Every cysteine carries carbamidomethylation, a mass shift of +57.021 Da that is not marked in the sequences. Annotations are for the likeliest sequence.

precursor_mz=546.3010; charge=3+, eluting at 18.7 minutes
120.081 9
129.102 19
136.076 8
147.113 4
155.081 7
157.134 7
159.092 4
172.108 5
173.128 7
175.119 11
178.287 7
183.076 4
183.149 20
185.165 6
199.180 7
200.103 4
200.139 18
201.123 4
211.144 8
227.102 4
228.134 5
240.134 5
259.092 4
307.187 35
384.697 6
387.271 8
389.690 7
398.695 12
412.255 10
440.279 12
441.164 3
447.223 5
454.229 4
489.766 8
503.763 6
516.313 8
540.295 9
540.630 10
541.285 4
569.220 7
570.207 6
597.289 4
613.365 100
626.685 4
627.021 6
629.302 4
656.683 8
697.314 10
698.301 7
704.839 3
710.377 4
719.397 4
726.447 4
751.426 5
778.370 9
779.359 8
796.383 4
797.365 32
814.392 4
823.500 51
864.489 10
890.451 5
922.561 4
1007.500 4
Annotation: 175.119 (y1 +R); 387.271 (y3 +LV); 516.313 (y4 +E); 613.365 (y5 +P); 307.187 (y5(2+)); 726.447 (y6 +L); 823.500 (y7 +P); 412.255 (y7(2+)); 922.561 (y8 +V); 719.397 (y12(2+)); 200.103 (b2 +QA); 814.392 (b7); 183.076 (b2-NH3); 441.164 (b4-NH3); 569.220 (b5-H2O); 570.207 (b5-NH3); 697.314 (b6-H2O); 698.301 (b6-NH3); 796.383 (b7-H2O); 797.365 (b7-NH3); 398.695 (b7-H2O(2+)); 447.223 (b8-H2O(2+)); 1007.500 (b9-NH3); 503.763 (b9-H2O(2+)); 172.108 (a2); 540.295 (prec-H2O(3+)); 540.630 (prec-NH3(3+)); 183.149 (int(PL-CO)); 211.144 (int(PL)); 227.102 (int(PE)); 259.092 (int(EE))
Peptide candidates:
* QAEEEKVPLPELVR (99%)
Modified residues: none | Chemical formula: C72H121N19O24 | Theoretical neutral mass: 1635.8832 Da | Precursor mass error: -1.2 ppm | Bond coverage: 8 of 13 | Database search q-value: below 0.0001 | Precursor neutral mass: 1635.881 Da | Order not shown by the fragments: Q1-A2, E3-K6, L12-V13

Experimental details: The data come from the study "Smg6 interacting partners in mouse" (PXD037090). The sample was sourced from Mus musculus. Recorded for this sample: material: chromatoid body from testis; genotype: control (Smg6 floxed, Ngn3-Cre negative); extract: DDX4 immunoprecipitation (chromatoid body isolation). The proteins underwent trypsin digestion. Instrument: LTQ Orbitrap Elite (fragmentation by HCD).